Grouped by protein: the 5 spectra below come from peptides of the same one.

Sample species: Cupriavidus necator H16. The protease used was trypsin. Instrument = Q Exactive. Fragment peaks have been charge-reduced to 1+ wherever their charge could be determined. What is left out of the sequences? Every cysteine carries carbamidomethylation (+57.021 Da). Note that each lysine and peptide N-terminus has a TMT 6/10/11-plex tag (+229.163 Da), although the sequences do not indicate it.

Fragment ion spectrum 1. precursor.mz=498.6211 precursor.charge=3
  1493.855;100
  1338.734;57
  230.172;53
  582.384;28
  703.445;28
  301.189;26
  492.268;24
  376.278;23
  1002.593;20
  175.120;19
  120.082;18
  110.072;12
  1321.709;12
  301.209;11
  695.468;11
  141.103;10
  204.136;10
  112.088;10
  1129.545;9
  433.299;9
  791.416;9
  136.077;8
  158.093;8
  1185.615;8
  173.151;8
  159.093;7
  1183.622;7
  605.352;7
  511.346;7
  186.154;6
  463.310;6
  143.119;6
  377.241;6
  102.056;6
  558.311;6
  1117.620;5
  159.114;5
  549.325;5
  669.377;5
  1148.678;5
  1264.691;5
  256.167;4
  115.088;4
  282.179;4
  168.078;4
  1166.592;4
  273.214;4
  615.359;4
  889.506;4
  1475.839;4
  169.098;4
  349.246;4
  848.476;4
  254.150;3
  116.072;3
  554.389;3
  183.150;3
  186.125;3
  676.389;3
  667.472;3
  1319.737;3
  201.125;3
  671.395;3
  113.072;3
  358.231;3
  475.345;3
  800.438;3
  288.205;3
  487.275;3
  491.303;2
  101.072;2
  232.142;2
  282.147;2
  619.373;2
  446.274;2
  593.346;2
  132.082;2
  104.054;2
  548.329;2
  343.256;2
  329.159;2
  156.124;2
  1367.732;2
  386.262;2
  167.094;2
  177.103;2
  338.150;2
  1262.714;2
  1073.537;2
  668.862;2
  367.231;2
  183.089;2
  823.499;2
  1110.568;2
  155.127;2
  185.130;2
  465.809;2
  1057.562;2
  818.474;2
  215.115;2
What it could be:
  FDIADKNGR [99%]
Peak assignments:
112.088 imm R-NH3
120.082 imm F
158.093 y1-NH3
175.120 y1
215.115 y2-NH3
230.172 cleaved tag
232.142 y2
329.159 y3-NH3
349.246 a1
377.241 b1
492.268 b2
605.352 b3
676.389 b4
703.445 y4
791.416 b5
818.474 y5
889.506 y6
1002.593 y7
1117.620 y8
1148.678 b6
1262.714 b7
1319.737 b8
1493.855 p

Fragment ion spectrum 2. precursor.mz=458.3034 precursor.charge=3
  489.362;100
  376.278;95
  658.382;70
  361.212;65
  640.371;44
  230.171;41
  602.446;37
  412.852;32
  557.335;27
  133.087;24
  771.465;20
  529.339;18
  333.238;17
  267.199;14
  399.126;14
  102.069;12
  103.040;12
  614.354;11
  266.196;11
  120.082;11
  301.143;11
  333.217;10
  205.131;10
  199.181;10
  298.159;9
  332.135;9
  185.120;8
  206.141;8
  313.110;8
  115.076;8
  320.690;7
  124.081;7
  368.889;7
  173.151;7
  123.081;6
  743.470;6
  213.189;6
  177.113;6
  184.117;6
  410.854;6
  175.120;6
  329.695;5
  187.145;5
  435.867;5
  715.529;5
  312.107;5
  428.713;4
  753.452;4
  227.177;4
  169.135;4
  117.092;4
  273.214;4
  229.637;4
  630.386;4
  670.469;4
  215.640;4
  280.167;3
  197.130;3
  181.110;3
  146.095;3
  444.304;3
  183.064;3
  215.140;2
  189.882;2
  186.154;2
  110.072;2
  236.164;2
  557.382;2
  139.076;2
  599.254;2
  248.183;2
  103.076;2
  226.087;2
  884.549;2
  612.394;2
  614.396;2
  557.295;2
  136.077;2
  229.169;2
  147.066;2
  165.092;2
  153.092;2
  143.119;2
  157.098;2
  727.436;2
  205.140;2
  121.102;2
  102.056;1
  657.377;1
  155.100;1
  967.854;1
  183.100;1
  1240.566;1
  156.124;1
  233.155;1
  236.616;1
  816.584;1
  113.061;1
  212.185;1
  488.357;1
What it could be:
  MPVTILLK [99%]
Peak assignments:
169.135 int. PV-CO
187.145 int. TI-CO
197.130 int. PV
199.181 int. IL-CO
215.140 int. TI
227.177 int. IL
230.171 cleaved tag
333.217 a1
361.212 b1
376.278 y1
489.362 y2
529.339 a3
557.335 b3
602.446 y3
630.386 a4
640.371 b4-H2O
658.382 b4
715.529 y4
743.470 a5
753.452 b5-H2O
771.465 b5
816.584 y5
884.549 b6

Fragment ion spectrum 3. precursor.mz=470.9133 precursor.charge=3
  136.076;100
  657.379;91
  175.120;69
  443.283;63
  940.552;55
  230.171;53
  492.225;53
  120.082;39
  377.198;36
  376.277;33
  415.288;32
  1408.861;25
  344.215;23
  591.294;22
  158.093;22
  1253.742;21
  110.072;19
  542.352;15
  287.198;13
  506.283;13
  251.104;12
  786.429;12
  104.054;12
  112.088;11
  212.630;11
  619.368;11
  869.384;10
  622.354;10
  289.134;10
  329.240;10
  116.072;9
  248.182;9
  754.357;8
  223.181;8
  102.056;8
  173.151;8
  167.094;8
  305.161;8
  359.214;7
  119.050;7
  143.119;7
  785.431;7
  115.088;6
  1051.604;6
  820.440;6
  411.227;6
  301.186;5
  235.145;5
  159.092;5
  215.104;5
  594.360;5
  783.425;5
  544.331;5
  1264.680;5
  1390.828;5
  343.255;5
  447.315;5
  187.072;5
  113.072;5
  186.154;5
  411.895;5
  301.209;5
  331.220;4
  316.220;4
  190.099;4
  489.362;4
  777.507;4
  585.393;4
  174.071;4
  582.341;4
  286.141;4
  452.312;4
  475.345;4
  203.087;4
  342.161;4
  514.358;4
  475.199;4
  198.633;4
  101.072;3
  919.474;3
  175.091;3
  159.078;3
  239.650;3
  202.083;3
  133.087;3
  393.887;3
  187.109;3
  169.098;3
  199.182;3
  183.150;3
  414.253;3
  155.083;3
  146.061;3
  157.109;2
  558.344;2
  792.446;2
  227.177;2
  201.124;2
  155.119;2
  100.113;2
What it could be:
  GGVVDYVDAMR [99%]
Peak assignments:
104.054 imm M
112.088 imm R-NH3
136.076 imm Y
157.109 y1-H2O
158.093 y1-NH3
159.078 int. DA-CO
175.091 int. AM-CO
175.120 y1
187.072 int. DA
187.109 int. VD-CO
203.087 int. AM
215.104 int. VD
230.171 cleaved tag
286.141 int. VDA
289.134 y2-NH3
316.220 a2
344.215 b2
377.198 y3
415.288 a3
443.283 b3
475.199 y4-NH3
492.225 y4
514.358 a4
542.352 b4
591.294 y5
657.379 b5
754.357 y6
792.446 a6
820.440 b6
869.384 y7

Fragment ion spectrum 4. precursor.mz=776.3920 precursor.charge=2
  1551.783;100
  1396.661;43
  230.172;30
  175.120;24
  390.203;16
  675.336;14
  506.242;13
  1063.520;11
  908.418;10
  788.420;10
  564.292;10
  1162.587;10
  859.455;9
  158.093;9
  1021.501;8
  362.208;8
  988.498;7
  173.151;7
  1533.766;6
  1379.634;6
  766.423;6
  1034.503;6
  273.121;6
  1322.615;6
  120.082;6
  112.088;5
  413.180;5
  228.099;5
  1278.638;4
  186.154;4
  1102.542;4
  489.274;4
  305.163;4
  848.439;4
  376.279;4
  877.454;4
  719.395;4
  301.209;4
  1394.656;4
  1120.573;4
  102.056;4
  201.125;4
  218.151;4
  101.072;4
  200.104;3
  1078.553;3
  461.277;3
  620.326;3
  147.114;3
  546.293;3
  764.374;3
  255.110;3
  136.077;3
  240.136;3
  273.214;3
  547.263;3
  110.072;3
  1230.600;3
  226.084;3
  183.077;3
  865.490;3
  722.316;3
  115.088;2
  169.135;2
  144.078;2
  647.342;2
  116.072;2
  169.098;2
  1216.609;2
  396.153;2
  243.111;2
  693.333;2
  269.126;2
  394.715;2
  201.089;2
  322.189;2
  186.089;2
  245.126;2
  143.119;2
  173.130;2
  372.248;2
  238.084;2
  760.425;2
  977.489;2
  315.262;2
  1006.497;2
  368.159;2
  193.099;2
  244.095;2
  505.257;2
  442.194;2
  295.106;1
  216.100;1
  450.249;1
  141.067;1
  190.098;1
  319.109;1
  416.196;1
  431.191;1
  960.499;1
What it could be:
  CVGELAENQFR [99%]
Peak assignments:
101.072 imm Q
102.056 imm E
112.088 imm R-NH3
120.082 imm F
158.093 y1-NH3
175.120 y1
230.172 cleaved tag
305.163 y2-NH3
322.189 y2
362.208 a1
390.203 b1
450.249 y3
461.277 a2
489.274 b2
546.293 b3
547.263 y4-NH3
564.292 y4
647.342 a4
675.336 b4
693.333 y5
760.425 a5
764.374 y6
788.420 b5
859.455 b6
877.454 y7
960.499 a7
988.498 b7
1006.497 y8
1063.520 y9
1102.542 b8
1162.587 y10
1230.600 b9
1551.783 p

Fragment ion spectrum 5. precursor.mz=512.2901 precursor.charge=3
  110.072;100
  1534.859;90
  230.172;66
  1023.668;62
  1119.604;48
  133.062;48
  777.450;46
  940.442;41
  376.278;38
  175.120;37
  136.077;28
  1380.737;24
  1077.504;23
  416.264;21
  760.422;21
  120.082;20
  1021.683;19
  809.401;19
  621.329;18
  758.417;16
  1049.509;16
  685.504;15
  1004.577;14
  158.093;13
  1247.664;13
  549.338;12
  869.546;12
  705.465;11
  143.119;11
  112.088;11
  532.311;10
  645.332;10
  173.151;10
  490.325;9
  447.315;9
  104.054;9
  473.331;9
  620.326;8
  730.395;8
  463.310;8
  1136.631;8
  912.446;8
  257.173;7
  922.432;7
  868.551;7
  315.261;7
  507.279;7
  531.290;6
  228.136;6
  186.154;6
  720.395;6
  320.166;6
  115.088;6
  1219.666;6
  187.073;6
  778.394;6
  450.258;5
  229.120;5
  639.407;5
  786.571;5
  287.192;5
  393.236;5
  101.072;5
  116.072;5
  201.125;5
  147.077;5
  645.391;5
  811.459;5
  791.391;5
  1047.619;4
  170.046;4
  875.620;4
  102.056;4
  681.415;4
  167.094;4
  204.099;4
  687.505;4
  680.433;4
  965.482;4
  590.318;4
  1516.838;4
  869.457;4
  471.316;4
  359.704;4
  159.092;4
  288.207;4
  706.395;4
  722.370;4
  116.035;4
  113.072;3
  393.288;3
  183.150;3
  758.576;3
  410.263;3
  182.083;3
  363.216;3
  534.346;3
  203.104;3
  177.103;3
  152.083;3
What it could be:
  YRLDLNDQLR [99%]
Peak assignments:
101.072 imm Q
112.088 imm R-NH3
136.077 imm Y
158.093 y1-NH3
175.120 y1
230.172 cleaved tag
288.207 y2
393.236 b1
416.264 y3
531.290 y4
532.311 b2-NH3
549.338 b2
645.332 y5
645.391 b3-NH3
758.417 y6
760.422 b4-NH3
777.450 b4
1004.577 b6
1119.604 b7
1219.666 a8
1247.664 b8
1534.859 p

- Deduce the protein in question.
  DNA-directed RNA polymerase subunit beta (rpoB, Q0K606).

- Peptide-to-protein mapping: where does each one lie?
  MPVTILLK (207-214), FDIADKNGR (256-264), CVGELAENQFR (459-469), GGVVDYVDAMR (727-737), YRLDLNDQLR (962-971).

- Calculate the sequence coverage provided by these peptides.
  49 of 1368 residues; coverage 4%.